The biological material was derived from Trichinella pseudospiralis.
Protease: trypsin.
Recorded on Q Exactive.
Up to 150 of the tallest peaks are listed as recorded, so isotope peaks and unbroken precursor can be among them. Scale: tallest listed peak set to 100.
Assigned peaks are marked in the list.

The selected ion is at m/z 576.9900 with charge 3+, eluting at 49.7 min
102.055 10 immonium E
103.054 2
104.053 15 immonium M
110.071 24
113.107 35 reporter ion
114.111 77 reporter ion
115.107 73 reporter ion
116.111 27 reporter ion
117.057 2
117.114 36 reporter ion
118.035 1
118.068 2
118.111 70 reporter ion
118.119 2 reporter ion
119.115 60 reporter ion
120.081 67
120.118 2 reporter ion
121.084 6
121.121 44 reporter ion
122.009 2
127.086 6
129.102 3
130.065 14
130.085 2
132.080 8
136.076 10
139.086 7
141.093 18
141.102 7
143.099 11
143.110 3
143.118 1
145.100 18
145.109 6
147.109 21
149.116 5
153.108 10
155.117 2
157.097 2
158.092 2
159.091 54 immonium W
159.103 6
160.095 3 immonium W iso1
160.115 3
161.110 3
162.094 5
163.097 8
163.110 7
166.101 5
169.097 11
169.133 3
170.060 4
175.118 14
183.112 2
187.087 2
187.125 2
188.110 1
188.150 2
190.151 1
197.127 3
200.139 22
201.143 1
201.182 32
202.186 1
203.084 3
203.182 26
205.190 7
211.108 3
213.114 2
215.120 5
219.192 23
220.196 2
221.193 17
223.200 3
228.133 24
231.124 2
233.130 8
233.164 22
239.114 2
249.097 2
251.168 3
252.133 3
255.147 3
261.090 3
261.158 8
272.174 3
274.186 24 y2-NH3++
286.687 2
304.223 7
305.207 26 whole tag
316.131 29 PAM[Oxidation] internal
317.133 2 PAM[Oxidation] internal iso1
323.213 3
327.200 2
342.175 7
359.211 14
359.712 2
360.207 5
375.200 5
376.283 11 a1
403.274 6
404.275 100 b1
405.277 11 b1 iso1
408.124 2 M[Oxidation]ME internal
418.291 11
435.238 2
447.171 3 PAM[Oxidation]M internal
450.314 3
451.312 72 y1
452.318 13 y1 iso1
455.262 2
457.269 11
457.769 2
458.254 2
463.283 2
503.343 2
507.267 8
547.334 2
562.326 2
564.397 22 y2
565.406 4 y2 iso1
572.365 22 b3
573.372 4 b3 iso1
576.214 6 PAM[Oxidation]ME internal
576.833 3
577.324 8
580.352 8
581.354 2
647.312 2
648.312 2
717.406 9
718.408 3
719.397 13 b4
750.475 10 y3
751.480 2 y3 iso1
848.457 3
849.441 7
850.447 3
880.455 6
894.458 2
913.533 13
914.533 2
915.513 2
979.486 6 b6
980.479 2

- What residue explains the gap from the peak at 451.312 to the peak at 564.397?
  Delta = 113.085; match: leucine or isoleucine (L/I) (residue mass 113.084).

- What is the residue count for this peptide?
  Peptide length = 9 residues.

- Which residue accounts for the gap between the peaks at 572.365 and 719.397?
  The gap comes to 147.032. The residue that fits is methionine (M) with oxidation, residue mass 147.035.

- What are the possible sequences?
  [iTRAQ8plex]-VPAM[Oxidation]MEWIK[iTRAQ8plex]
Certainty: confident
Other possibilities: -

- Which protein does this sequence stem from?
  Chymotrypsin-like elastase family member 1 (CELA1, A0A0V1G1I2), residues 719 to 727.

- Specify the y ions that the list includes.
  y1, y2 and y3.